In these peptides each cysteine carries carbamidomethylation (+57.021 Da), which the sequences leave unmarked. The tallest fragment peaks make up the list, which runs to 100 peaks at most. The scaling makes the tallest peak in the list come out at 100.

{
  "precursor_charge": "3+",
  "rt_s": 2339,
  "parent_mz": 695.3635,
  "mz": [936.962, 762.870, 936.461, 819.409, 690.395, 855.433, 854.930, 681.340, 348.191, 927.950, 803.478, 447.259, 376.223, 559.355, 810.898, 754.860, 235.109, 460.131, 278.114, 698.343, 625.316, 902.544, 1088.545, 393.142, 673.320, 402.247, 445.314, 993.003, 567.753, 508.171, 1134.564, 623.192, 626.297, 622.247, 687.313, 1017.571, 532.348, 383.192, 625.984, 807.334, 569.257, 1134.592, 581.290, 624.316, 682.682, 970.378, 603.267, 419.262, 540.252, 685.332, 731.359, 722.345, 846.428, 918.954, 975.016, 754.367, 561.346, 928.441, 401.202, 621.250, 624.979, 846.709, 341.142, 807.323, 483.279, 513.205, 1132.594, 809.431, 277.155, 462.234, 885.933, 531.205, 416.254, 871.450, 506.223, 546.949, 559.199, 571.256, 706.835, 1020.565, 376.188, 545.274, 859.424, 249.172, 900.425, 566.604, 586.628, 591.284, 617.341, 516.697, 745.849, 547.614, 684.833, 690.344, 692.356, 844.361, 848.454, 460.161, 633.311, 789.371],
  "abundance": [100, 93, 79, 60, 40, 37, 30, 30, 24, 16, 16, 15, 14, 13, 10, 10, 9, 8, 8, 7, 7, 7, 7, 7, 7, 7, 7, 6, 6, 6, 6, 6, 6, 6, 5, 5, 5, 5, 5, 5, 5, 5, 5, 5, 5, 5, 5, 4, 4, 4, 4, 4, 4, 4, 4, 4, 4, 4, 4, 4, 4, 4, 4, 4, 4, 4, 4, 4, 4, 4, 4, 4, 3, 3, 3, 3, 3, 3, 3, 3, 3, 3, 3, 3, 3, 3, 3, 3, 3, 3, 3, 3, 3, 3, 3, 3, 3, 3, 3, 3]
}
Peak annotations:
- y4, 445.314
- y5, 559.355
- y6, 690.395
- y7, 803.478
- y7^2, 402.247
- y8, 902.544
- y9, 1017.571
- y10, 1132.594
- y11^2, 624.316
- y12^2, 681.340
- y13^2, 762.870
- y14^2, 819.409
- y15^2, 854.930
- y16^2, 936.461
- y17^2, 993.003
- b3, 376.223
- b4, 447.259
- y14-NH3^2, 810.898
- y16-NH3^2, 927.950
- a4, 419.262
- int(YA), 235.109
- int(IY), 277.155
- int(YN), 278.114
- int(IYA), 348.191
- int(YND), 393.142
- int(NDDD), 460.131
- int(AIYN), 462.234
- int(IYND), 506.223
- y15^2 13C, 855.433
- y16^2 13C, 936.962
Interpretation: VIYAIYNDDDVLMNAVKK [0.99]
Modifications: none | Theoretical neutral mass: 2083.0660 Da | Error: +1.3 ppm | Share of listed intensity explained: 69% | Cleavages seen: 14 of 17 | Precursor neutral mass: 2083.069 Da | Order not shown by the fragments: A15-K18

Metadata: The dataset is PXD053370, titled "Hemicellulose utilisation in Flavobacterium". organism=Flavobacterium sp. F52. The sample: strain: DSM2064 (UW101); material: whole cells; medium: minimal A medium with xyloglucan. The peptides come from proteins digested with trypsin. The instrument was Orbitrap Fusion.